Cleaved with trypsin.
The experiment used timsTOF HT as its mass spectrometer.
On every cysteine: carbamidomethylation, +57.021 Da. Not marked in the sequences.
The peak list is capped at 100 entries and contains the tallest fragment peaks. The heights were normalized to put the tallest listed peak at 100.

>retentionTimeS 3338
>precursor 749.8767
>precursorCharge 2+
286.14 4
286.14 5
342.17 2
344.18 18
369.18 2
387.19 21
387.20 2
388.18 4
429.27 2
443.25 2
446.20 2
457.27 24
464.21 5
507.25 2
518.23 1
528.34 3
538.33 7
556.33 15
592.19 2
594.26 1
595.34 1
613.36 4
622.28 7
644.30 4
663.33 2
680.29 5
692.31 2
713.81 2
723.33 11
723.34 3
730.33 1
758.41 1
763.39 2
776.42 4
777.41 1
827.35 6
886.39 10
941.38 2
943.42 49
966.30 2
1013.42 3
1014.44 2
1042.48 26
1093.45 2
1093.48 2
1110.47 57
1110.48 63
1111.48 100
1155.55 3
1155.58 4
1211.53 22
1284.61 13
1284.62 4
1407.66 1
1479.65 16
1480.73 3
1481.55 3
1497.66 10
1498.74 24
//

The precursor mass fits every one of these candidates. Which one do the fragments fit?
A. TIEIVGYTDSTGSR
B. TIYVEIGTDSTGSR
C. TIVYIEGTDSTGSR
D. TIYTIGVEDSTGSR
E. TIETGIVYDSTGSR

A, peptide TIEIVGYTDSTGSR. b and y ions matched: 13 for A, 5 for B, 5 for C, 3 for D and 5 for E.

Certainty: 99%
Fragment annotation:
507.25,y5
622.28,y6
723.33,y7
886.39,y8
943.42,y9
1042.48,y10
1155.55,y11
1284.61,y12
344.18,b3
457.27,b4
556.33,b5
613.36,b6
776.42,b7
538.33,b5-H2O
595.34,b6-H2O
758.41,b7-H2O
429.27,a4
528.34,a5
1498.74,precursor